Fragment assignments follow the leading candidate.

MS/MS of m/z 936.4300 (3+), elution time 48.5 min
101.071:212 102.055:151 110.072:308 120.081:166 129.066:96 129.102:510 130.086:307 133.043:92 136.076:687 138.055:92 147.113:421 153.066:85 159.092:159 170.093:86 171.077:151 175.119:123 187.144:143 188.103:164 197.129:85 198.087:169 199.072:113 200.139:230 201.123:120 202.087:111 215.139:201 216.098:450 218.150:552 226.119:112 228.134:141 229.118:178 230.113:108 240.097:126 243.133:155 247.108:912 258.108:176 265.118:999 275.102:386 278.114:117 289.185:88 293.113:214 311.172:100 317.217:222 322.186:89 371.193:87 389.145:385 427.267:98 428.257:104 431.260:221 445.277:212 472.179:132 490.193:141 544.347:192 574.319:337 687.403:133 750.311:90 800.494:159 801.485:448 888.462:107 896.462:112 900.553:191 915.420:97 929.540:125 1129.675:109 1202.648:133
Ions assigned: 147.113 y1 | 218.150 y2 | 317.217 y3 | 445.277 y4 | 574.319 y5 | 687.403 y6 | 800.494 y7 | 1202.648 y10 | 293.113 b2 | 129.102 y1-H2O | 130.086 y1-NH3 | 200.139 y2-H2O | 201.123 y2-NH3 | 427.267 y4-H2O | 896.462 y15-NH3^2+ | 275.102 b2-H2O | 389.145 b3-H2O | 490.193 b4-H2O | 102.055 a1 | 265.118 a2 | 188.103 int(NT-CO) | 198.087 int(NT-H2O) | 215.139 int(LE-CO) | 216.098 int(NT) | 228.134 int(NL) | 230.113 int(EQ-CO) | 240.097 int(EQ-H2O) | 243.133 int(LE) | 258.108 int(EQ) | 278.114 int(YN) | 371.193 int(IEQ) | 101.071 Q immonium | 110.072 H immonium | 133.043 C(cam) immonium | 136.076 Y immonium
Sequence: EYNTNTC[+57.0215]DQNLNHC[+57.0215]LELIEQVAK isolated at M+1
Confidence in the match: 80%
Alternatives: other (20%)
Precursor neutral mass: 2806.268 Da (M+1 peak)

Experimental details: Sample from Homo sapiens. Sample conditions: material: ejaculated spermatozoa. Digestion enzyme: trypsin. These are HCD spectra.